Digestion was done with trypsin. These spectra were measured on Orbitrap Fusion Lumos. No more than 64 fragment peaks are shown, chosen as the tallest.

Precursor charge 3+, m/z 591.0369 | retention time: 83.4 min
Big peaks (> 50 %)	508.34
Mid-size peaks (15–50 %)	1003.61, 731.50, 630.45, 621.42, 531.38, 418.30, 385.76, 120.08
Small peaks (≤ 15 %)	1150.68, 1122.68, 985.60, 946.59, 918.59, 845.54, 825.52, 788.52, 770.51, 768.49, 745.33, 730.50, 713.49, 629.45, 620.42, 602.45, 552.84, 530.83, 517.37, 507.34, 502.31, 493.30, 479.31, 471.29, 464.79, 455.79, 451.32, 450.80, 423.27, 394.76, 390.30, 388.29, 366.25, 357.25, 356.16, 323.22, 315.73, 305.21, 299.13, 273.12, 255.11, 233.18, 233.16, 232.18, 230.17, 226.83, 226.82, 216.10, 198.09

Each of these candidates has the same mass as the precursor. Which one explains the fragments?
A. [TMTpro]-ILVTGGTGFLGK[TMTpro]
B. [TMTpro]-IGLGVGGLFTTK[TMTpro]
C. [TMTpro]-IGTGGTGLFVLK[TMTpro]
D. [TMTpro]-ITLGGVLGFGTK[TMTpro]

Candidate A.

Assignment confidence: 99%
What each peak is:
- 508.34: y2
- 630.45: b3
- 621.42: y3
- 531.38: b2
- 120.08: Imm-F
- 1003.61: b8
- 731.50: b4
- 418.30: b1
- 451.32: y1
- 845.54: b6
- 788.52: b5
- 198.09: TGG-H2O internal
- 768.49: y4
- 825.52: y5
- 985.60: b8-H2O
- 946.59: b7
- 305.21: cleaved tag
- 1150.68: b9
- 390.30: a1
- 713.49: b4-H2O
- 216.10: TGG internal
- 1122.68: a9
- 602.45: a3
- 770.51: b5-H2O
- 273.12: GGTG internal
- 918.59: a7